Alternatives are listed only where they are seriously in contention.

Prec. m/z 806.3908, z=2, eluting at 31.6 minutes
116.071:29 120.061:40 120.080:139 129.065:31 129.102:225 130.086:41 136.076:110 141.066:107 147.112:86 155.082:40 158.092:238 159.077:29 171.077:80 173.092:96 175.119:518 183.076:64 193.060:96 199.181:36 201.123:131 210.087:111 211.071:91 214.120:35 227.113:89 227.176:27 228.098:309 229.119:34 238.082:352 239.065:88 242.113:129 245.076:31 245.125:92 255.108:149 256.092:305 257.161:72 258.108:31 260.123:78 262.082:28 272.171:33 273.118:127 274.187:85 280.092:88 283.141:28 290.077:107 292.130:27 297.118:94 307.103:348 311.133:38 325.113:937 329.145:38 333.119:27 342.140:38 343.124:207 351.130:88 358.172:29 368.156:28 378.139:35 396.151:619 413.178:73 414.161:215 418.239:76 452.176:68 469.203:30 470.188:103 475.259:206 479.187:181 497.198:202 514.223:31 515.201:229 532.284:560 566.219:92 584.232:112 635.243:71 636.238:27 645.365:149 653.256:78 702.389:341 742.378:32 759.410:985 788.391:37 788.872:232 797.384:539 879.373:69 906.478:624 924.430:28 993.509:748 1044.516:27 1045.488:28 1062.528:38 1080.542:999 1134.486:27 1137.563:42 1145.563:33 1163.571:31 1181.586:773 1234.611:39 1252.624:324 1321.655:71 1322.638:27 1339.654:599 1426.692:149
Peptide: (cam)-QSSATSSFGGLGGGSVR
Certainty: toss-up
Could also be: -
Peaks accounted for: 120.08 (immonium F); 141.07 (internal SA-H2O); 155.08 (internal AT-H2O); 158.09 (a1+); 159.08 (internal SA); 173.09 (internal AT); 175.12 (y1+); 242.11 (internal SAT-H2O); 245.13 (a2+); 255.11 (b2-H2O+); 256.09 (b2-NH3+); 257.16 (y2-NH3+); 260.12 (internal SAT); 273.12 (b2+); 274.19 (y2+); 292.13 (internal SFG); 342.14 (b3-H2O+); 343.12 (b3-NH3+); 413.18 (b4-H2O+); 414.16 (b4-NH3+); 418.24 (y4+); 475.26 (y5+); 514.22 (b5-H2O+); 532.28 (y6+); 645.37 (y7+); 702.39 (y8+); 742.38 (y9-NH3+); 759.41 (y9+); 797.38 (prec-H2O++); 906.48 (y10+); 993.51 (y11+); 1062.53 (y12-H2O+); 1080.54 (y12+); 1163.57 (y13-H2O+); 1181.59 (y13+); 1234.61 (y14-H2O+); 1252.62 (y14+); 1321.66 (y15-H2O+); 1322.64 (y15-NH3+); 1339.65 (y15+); 1426.69 (y16+)

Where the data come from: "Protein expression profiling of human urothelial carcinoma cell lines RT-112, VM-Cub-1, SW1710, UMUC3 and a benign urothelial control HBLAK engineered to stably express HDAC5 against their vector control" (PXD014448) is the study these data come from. This one is from Homo sapiens. Conditions of this sample: strain: RT-112; material: cultured cells; genotype: HDAC5 overexpression (lentiviral); health: urothelial carcinoma; medium: DMEM GlutaMAX with 10% fetal calf serum. The proteins were cleaved with trypsin. Instrument used: Q Exactive. Fragmentation used: HCD.